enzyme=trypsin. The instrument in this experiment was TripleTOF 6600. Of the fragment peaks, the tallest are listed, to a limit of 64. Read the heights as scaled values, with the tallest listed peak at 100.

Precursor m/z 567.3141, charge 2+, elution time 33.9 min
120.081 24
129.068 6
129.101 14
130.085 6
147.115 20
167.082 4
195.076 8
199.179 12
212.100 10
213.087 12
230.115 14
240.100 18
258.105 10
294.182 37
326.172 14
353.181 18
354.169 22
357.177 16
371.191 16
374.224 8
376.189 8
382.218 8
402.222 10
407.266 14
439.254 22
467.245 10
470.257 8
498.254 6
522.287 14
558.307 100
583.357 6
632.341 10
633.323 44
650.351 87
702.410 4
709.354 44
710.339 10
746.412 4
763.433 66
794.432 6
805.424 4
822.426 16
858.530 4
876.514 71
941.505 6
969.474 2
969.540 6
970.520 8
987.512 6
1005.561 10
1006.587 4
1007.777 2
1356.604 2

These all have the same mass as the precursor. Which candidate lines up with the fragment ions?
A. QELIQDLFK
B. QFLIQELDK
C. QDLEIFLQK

A.

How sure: 99%
Interpreted peaks: y1 147.12; y2 294.18; y3 407.27; y4 522.29; y5 650.35; y6 763.43; y6(2+) 382.22; y7 876.51; y8 1005.56; b2 258.11; b3 371.19; b8 987.51; y1-H2O 129.10; y1-NH3 130.09; y5-H2O 632.34; y5-NH3 633.32; y6-NH3 746.41; b2-H2O 240.10; b3-H2O 353.18; b3-NH3 354.17; b4-NH3 467.25; b6-H2O 709.35; b6-NH3 710.34; b7-H2O 822.43; a2 230.12; precursor-H2O(2+) 558.31; int. IQD 357.18; int. LIQD 470.26; immonium F 120.08